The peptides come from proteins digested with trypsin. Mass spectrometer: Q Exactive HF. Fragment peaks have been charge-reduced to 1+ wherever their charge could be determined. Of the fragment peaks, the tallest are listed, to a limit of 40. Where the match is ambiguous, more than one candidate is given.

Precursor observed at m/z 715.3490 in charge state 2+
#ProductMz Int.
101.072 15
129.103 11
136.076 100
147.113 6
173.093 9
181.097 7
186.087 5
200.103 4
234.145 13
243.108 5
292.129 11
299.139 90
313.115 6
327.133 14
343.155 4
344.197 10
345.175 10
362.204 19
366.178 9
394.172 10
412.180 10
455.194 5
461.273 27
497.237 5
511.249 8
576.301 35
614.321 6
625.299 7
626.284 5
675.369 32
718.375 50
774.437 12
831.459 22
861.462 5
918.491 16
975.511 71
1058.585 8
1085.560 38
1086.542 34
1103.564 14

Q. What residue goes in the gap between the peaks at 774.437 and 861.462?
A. gap=87.025; residue=serine (S); residue mass=87.032

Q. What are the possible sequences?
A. YYQGGSVVDVQSK
Estimated probability: 99%
Other possibilities: -

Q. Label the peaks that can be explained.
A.
101.072  immonium Q
129.103  y1-H2O
136.076  immonium Y
147.113  y1
186.087  internal-QG
234.145  y2
243.108  internal-QGG
292.129  internal-YQ
299.139  a2
327.133  b2
344.197  y3-H2O
345.175  y3-NH3
362.204  y3
455.194  b3
461.273  y4
576.301  y5
675.369  y6
774.437  y7
861.462  y8
918.491  y9
975.511  y10
1085.560  y11-H2O
1086.542  y11-NH3
1103.564  y11

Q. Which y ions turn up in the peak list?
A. y1, y2, y3, y4, y5, y6, y7, y8, y9, y10 and y11.

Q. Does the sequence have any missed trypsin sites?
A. It has none.

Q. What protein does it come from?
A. Saccharopine dehydrogenase [NADP(+), L-glutamate-forming] (BJF96_g1439, A0A2J8FL64), residues 189 to 201.

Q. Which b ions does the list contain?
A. b2 and b3.